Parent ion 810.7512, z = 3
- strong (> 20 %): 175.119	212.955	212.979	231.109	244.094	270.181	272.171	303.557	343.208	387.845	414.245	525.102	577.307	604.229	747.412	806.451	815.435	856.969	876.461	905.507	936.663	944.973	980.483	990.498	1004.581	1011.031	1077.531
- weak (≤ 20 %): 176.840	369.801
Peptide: LGVGAATHVVVYDASDQGLYAAPR
Match probability: 0.99
Modifications: none
Chemical formula: C108H168N30O34
Precursor mass error: -0.9 ppm
Cleavages seen: 11 of 23
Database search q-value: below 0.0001
Protein match: Sulfurtransferase (MPST, A0A3Q1M9D2)
Observed mass: 2429.232 Da
Order taken from the database: L1-V3, G4-V9, Y12-A14, D16-Q17, G18-L19
Fragment ions: 175.119 y1, 244.094 internal DQ, 270.181 b3, 272.171 y2, 343.208 y3, 414.245 y4, 577.307 y5, 747.412 y7, 806.451 b9, 990.498 y9, 1004.581 b11, 1077.531 y10

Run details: Source organism: Bos taurus. Recorded for this sample: strain: German Holstein; material: kidney cortex and medulla; medium: total mixed ration, 15% crude protein. The digestion used trypsin. Run on Q Exactive HF.